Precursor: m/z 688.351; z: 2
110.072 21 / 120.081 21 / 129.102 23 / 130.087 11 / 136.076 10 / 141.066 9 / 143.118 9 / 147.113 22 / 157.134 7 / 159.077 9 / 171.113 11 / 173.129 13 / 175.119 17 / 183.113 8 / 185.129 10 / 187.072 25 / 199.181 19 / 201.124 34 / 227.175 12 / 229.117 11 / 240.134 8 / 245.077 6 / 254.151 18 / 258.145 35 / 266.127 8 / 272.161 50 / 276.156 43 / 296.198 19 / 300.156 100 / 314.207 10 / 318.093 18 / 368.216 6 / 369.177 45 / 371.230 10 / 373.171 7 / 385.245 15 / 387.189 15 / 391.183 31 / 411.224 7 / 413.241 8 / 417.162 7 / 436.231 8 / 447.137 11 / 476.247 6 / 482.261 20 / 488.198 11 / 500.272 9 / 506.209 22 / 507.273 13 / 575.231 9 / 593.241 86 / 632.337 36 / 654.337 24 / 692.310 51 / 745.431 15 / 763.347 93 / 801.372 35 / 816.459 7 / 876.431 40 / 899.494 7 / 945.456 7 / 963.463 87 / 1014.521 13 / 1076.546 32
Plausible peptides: {"ADILSIAVSDDEK": "very high"}
Calculated mass: 1374.6878 Da | Matched intensity: 75% | Order taken from the database: A1-D2
Fragment ions:
- 147.113: y1
- 276.156: y2
- 391.183: y3
- 506.209: y4
- 593.241: y5
- 692.310: y6
- 763.347: y7
- 876.431: y8
- 963.463: y9
- 1076.546: y10
- 187.072: b2
- 300.156: b3
- 413.241: b4
- 500.272: b5
- 129.102: y1-H2O
- 130.087: y1-NH3
- 258.145: y2-H2O
- 373.171: y3-H2O
- 488.198: y4-H2O
- 575.231: y5-H2O
- 945.456: y9-H2O
- 482.261: b5-H2O
- 159.077: a2
- 272.161: a3
- 385.245: a4
- 143.118: AV-CO internal
- 157.134: IA-CO internal
- 171.113: AV internal
- 173.129: LS-CO internal
- 183.113: LS-H2O internal
- 185.129: IA internal
- 199.181: IL-CO internal
- 201.124: LS internal
- 227.175: IL internal
- 229.117: DI internal
- 245.077: DE internal
- 296.198: ILS-H2O internal
- 314.207: ILS internal
- 318.093: SDD internal
- 371.230: SIAV internal
- 417.162: VSDD internal
- 447.137: SDDE internal

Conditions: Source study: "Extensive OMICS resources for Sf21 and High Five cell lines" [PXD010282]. Species listed for the study: Spodoptera frugiperda and Trichoplusia ni. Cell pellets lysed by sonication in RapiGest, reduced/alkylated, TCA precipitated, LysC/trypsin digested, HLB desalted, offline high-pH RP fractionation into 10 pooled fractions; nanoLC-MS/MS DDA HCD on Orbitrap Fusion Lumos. Recorded for this sample: strain: Sf21; material: cells; extract: tryptic peptides, high pH reversed-phase prefractionated; method: MaxQuant Andromeda peak list, HCD FTMS. Digestion enzyme: trypsin. Fragments with a clear isotope pattern were recalculated as singly charged ions.